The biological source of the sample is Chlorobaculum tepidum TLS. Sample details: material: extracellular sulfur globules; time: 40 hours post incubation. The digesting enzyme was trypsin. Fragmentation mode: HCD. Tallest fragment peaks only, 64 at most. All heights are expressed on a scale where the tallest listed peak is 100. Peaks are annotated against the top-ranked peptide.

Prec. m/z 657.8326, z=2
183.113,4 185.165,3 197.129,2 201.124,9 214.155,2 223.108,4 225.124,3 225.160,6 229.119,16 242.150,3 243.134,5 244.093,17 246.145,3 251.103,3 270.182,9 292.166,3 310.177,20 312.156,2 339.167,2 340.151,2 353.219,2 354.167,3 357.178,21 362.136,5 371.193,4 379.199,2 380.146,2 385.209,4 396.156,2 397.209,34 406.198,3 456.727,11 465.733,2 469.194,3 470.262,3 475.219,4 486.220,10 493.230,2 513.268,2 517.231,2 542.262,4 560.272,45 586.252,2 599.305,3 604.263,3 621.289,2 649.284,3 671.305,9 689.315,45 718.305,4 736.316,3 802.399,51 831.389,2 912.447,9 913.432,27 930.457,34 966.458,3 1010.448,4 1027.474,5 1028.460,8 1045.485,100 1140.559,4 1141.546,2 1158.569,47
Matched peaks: 310.177 is y(2)+, 397.209 is y(3)+, 560.272 is y(4)+, 689.315 is y(5)+, 802.399 is y(6)+, 930.457 is y(7)+, 465.733 is y(7)++, 1045.485 is y(8)+, 1158.569 is y(9)+, 270.182 is b(3)+, 385.209 is b(4)+, 513.268 is b(5)+, 292.166 is y(2)-H2O+, 379.199 is y(3)-H2O+, 542.262 is y(4)-H2O+, 671.305 is y(5)-H2O+, 912.447 is y(7)-H2O+, 913.432 is y(7)-NH3+, 456.727 is y(7)-H2O++, 1027.474 is y(8)-H2O+, 1028.460 is y(8)-NH3+, 1140.559 is y(9)-H2O+, 1141.546 is y(9)-NH3+, 201.124 is int(LD-CO), 214.155 is int(QL-CO), 223.108 is int(YS-CO), 225.124 is int(LE-H2O), 229.119 is int(LD), 242.150 is int(QL), 243.134 is int(LE), 244.093 is int(DQ), 251.103 is int(YS), 357.178 is int(LDQ), 362.136 is int(EYS-H2O), 371.193 is int(QLE), 380.146 is int(EYS), 406.198 is int(LEY), 470.262 is int(LDQL), 486.220 is int(DQLE), 493.230 is int(LEYS)
Interpretation: GVLDQLEYSYK (0.99)
Mods: none | Formula: C60H91N13O20 | Theoretical neutral mass: 1313.6503 Da | Precursor error: +0.2 ppm | Matched intensity: 90% | Bond coverage: 8 of 10 | Organism: Chlorobaculum tepidum